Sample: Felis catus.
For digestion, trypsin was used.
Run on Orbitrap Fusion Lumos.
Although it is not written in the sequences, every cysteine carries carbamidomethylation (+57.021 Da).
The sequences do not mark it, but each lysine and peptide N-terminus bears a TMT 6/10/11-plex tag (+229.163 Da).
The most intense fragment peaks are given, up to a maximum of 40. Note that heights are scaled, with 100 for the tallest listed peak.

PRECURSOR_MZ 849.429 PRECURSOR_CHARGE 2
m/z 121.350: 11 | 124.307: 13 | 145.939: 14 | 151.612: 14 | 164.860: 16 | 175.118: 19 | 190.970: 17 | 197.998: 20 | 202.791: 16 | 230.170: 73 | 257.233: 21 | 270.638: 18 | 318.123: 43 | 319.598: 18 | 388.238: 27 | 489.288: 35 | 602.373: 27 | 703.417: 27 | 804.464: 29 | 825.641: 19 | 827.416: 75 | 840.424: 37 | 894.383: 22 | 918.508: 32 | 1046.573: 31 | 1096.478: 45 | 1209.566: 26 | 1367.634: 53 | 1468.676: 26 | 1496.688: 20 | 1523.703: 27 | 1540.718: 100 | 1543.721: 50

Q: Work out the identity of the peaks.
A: y1 at 175.118 | y7 at 894.383 | y9 at 1096.478 | y10 at 1209.566 | y12 at 1367.634 | b2 at 388.238 | b3 at 489.288 | b4 at 602.373 | b5 at 703.417 | b6 at 804.464 | b7 at 918.508 | b8 at 1046.573 | y2-NH3 at 318.123 | precursor-H2O^2+ at 840.424 | intact tag at 230.170

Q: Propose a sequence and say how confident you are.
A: TGTLTTNQMSVCR 99%